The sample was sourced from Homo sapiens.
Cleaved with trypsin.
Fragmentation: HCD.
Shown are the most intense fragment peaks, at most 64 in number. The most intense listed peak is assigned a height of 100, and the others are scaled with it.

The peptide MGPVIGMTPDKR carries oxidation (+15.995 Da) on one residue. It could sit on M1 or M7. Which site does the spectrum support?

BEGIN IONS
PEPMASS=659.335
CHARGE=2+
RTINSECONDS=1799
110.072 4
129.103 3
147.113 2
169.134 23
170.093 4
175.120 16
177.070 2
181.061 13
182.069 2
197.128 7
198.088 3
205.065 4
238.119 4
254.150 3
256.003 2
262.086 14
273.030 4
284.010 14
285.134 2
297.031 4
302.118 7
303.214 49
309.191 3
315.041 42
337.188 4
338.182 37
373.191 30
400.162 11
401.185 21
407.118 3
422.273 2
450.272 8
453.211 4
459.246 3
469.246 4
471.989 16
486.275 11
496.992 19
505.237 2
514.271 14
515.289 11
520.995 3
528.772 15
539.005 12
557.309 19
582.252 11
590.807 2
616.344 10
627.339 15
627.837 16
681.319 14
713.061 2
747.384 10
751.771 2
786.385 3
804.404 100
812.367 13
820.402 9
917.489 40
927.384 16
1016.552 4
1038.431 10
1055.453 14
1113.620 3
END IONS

The site is M1: M[+15.9949]GPVIGMTPDKR. Checked against b4 at 401.185, y7 at 804.404 and y8 at 917.489: M1 fits, no fit for M7.

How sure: 0.99
Peak assignments:
175.12: y1
303.21: y2
515.29: y4
616.34: y5
747.38: y6
804.40: y7
917.49: y8
459.25: y8 2+
1016.55: y9
1113.62: y10
557.31: y10 2+
205.07: b2
302.12: b3
401.19: b4
514.27: b5
786.39: y7-H2O
238.12: b3-CH4SO
337.19: b4-CH4SO
450.27: b5-CH4SO
177.07: a2
373.19: a4
486.28: a5
627.34: parent-CH4SO 2+
169.13: PV-CO internal
197.13: PV internal
254.15: GPV internal
627.84: parent-CH4SO 2+ 13C